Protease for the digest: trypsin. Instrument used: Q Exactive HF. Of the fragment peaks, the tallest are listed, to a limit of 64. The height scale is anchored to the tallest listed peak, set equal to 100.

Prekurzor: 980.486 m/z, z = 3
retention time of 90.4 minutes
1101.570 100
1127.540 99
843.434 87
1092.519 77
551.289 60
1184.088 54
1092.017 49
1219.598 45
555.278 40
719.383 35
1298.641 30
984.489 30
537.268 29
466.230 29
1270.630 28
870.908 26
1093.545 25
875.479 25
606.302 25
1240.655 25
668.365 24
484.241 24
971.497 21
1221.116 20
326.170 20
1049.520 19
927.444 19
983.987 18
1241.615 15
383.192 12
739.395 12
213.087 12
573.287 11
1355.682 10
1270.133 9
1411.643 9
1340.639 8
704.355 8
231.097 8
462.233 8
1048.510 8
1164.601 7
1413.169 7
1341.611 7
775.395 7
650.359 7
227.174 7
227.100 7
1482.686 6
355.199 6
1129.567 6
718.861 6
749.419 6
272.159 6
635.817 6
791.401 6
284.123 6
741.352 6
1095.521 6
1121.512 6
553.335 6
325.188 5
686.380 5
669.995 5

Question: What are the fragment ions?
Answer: y4 462.233 | y8 843.434 | y11 1164.601 | y14++ 741.352 | y16++ 870.908 | y17++ 927.444 | y18++ 983.987 | y19++ 1048.510 | y20++ 1092.017 | y21++ 1127.540 | y22++ 1184.088 | y23++ 1219.598 | y24++ 1270.133 | y25++ 1298.641 | b2 231.097 | b6 573.287 | b7 686.380 | b2-H2O 213.087 | b3-H2O 326.170 | b4-H2O 383.192 | b5-H2O 484.241 | b6-H2O 555.278 | b7-H2O 668.365 | b8-H2O 739.395 | int(LL) 227.174 | int(TLG) 272.159 | y18++ isotope 984.489 | y20++ isotope 1092.519

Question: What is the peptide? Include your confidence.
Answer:
  ETLGTAIASELLC(cam)VSDDALHPGNISAER - 99%

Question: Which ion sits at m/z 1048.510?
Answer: m/z 1048.510 = y19++; the last 19 residues (ELLCVSDDALHPGNISAER), charge 2+.

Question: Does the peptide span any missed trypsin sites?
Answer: There are none.

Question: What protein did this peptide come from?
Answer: Sll0887 protein (sll0887, Q55361), residues 265 to 292.